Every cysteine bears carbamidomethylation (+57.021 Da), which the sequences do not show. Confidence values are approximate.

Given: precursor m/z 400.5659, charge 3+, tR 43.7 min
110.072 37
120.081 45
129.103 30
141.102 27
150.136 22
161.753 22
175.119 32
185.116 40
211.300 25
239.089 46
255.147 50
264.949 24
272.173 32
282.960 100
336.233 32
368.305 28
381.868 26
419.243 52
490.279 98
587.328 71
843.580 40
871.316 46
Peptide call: KLEEIPAFPR
Match probability: 0.99
Modifications: none
Molecular formula: C56H90N14O15
Calculated monoisotopic mass: 1198.6710 Da
Matched intensity: 41%
Bonds covered: 5 of 9
From protein: Uncharacterized protein (HMPREF9195_00382, A0AA87TFM0)
Protein positions: 619-628
Observed mass: 1198.676 Da
Residues the ladder does not order: K1-I5
Matched peaks:
m/z 120.081: imm. F
m/z 175.119: y1
m/z 255.147: y2-NH3
m/z 272.173: y2
m/z 419.243: y3
m/z 490.279: y4
m/z 587.328: y5

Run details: The sample: material: cell pellet. Peptides were generated by digestion with trypsin. Note that the instrument was Q Exactive.